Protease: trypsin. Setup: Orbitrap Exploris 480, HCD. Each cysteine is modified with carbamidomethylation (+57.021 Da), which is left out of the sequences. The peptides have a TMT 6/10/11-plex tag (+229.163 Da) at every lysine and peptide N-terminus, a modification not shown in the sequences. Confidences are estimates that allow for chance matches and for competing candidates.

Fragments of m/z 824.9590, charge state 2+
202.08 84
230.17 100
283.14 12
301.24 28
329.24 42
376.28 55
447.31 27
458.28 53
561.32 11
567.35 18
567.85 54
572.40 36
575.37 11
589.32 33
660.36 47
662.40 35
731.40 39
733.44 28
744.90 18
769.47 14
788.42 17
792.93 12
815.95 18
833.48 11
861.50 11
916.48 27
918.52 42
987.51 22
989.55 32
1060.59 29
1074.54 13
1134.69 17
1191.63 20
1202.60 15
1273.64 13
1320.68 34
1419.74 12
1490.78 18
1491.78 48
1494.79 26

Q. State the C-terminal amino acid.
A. Lysine [K].

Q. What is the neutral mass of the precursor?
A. (m/z − 1.00728) × 2 = 1647.903 Da.

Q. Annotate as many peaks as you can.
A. 376.28: y1+ +K, 447.31: y2+ +A, 575.37: y3+ +Q, 662.40: y4+ +S, 733.44: y5+ +A, 861.50: y6+ +Q, 918.52: y7+ +G, 989.55: y8+ +A, 1060.59: y9+ +A, 1191.63: y10+ +M, 1320.68: y11+ +E, 329.24: b1+ +V, 458.28: b2+ +E, 589.32: b3+ +M, 660.36: b4+ +A, 731.40: b5+ +A, 788.42: b6+ +G, 916.48: b7+ +Q, 987.51: b8+ +A, 1074.54: b9+ +S, 1202.60: b10+ +Q, 1273.64: b11+ +A, 301.24: a1+, 561.32: a3+, 815.95: precursor-H2O++, 230.17: intact tag

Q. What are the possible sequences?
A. VEMAAGQASQAK
Confidence: secure

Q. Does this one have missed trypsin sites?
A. None.

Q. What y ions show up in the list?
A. y1, y2, y3, y4, y5, y6, y7, y8, y9, y10 and y11.

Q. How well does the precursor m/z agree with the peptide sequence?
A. Calculated m/z: 824.9583; error: +0.9 ppm.